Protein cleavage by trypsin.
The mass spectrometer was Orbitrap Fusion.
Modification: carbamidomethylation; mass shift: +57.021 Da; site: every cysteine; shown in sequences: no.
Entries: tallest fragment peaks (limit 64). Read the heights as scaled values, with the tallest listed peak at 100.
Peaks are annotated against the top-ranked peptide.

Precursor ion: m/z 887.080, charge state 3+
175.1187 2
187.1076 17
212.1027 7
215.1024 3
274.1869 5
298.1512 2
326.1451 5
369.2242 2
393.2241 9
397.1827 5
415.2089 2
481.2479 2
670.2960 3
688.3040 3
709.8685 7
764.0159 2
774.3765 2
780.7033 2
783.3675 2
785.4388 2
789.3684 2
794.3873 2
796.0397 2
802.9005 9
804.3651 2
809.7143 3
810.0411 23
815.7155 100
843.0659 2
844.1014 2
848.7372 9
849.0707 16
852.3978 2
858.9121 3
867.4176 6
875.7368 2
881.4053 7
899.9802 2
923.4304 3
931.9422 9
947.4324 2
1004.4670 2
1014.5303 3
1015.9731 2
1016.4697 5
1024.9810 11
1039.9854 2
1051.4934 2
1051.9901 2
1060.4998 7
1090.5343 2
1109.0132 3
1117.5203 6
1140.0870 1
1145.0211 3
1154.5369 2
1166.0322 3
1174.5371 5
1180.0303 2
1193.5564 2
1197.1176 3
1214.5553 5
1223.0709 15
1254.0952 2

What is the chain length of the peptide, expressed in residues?
It contains 23 residues.

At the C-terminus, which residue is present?
Arginine (R).

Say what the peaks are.
175.1187 is y1, 369.2242 is y3, 785.4388 is y6, 393.2241 is y6^2, 709.8685 is y12^2, 802.9005 is y14^2, 867.4176 is y15^2, 931.9422 is y16^2, 1024.9810 is y17^2, 1060.4998 is y18^2, 1117.5203 is y19^2, 1174.5371 is y20^2, 783.3675 is y20^3, 1223.0709 is y21^2, 815.7155 is y21^3, 848.7372 is y22^3, 215.1024 is b2, 794.3873 is y14-17^2, 858.9121 is y15-17^2, 923.4304 is y16-17^2, 1015.9731 is y17-18^2, 1016.4697 is y17-17^2, 1051.4934 is y18-18^2, 1051.9901 is y18-17^2, 1109.0132 is y19-17^2, 1166.0322 is y20-17^2, 1214.5553 is y21-17^2, 187.1076 is a2, 881.4053 is prec-17^3, 326.1451 is PNN internal, 397.1827 is PNNA internal, 849.0707 is y22^3 iso1

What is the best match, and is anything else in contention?
DVPNNAWEEGEYRGGAEPYRPPR
Match confidence: 0.99